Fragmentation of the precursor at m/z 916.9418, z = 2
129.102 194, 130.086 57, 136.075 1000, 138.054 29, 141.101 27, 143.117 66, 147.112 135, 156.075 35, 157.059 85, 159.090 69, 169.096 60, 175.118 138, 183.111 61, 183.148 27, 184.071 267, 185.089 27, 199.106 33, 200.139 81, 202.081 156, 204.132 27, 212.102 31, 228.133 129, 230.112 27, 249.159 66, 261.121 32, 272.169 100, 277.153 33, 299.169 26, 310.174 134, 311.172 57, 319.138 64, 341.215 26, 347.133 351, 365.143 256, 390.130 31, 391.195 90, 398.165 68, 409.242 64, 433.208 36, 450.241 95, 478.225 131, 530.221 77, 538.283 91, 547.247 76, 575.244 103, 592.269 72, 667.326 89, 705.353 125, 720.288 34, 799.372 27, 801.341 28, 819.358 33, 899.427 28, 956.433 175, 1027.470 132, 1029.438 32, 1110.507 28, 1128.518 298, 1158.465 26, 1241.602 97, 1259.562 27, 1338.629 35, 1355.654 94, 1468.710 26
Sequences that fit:
1. [+57.0215]-GSYLNITAGTMEEVYK 70%
Neutral mass: 1831.869 Da
Interpreted peaks: 129.10 y1-H2O+, 130.09 y1-NH3+, 136.08 imm Y, 147.11 y1+, 184.07 b2-H2O+, 200.14 internal LN-CO, 202.08 b2+, 212.10 internal TAG-H2O, 228.13 internal LN, 230.11 internal TAG, 249.16 internal YL-CO, 277.15 internal YL, 310.17 y2+, 341.22 internal LNI, 347.13 b3-H2O+, 365.14 b3+, 390.13 internal MEE, 391.20 internal YLN, 409.24 y3+, 478.23 b4+, 538.28 y4+, 575.24 b5-NH3+, 592.27 b5+, 667.33 y5+, 705.35 b6+, 956.43 y8+, 1027.47 y9+, 1110.51 y10-H2O+, 1128.52 y10+, 1241.60 y11+, 1355.65 y12+

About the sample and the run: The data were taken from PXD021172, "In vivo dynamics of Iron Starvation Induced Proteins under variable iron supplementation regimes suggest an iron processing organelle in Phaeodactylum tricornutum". The sample was taken from Phaeodactylum tricornutum. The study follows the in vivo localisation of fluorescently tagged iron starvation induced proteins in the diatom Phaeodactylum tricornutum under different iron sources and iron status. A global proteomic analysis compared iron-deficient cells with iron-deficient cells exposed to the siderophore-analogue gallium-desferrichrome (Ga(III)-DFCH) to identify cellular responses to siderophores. Sample conditions: material: cells. Enzyme used for proteolysis: trypsin. Analysis was carried out on Q Exactive Plus.